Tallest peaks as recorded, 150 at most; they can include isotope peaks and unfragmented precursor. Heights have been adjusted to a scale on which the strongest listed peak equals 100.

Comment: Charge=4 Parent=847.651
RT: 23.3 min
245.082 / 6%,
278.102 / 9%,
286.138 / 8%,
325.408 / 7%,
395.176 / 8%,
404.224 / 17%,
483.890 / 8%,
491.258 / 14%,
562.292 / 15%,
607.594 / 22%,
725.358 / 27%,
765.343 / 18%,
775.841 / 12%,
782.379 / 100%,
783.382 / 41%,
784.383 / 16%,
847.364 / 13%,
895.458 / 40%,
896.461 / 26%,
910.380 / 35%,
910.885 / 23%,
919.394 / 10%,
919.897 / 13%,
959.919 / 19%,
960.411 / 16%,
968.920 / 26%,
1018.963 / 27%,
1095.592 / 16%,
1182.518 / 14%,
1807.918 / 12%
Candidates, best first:
* SPRDDDGHGTHTSSTAAGSVVEGASLLGYASGTAR	good
PTMs: none; Chemical formula: C138H219N45O55; Calculated mass: 3386.5723 Da; Explained intensity: 75%; Residues whose order the peaks leave open: S1-S19, V21-A24, S25-L26, G32-R35
Annotation:
- internal VEG, 286.14
- y(4), 404.22
- y(5), 491.26
- y(6), 562.29
- y(7), 725.36
- y(8)-NH3, 765.34
- y(8), 782.38
- y(8) 13C, 783.38
- y(8) 13C2, 784.38
- y(9), 895.46
- y(9) 13C, 896.46
- b(19)-H2O^2, 910.38
- b(19)-H2O^2 13C, 910.89
- b(19)^2, 919.39
- b(19)^2 13C, 919.90
- b(20)-H2O^2, 959.92
- b(20)^2, 968.92
- y(11), 1095.59

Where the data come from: Experimental condition: organism: Arabidopsis thaliana; strain: Columbia; material: native 2D gel piece of submerged culture medium; genotype: wild type; medium: B5 liquid medium with 1% sucrose; extract: in-gel Lys-C/trypsin digest. Proteins were subjected to digestion with trypsin. Data were collected with HCD fragmentation on Q Exactive.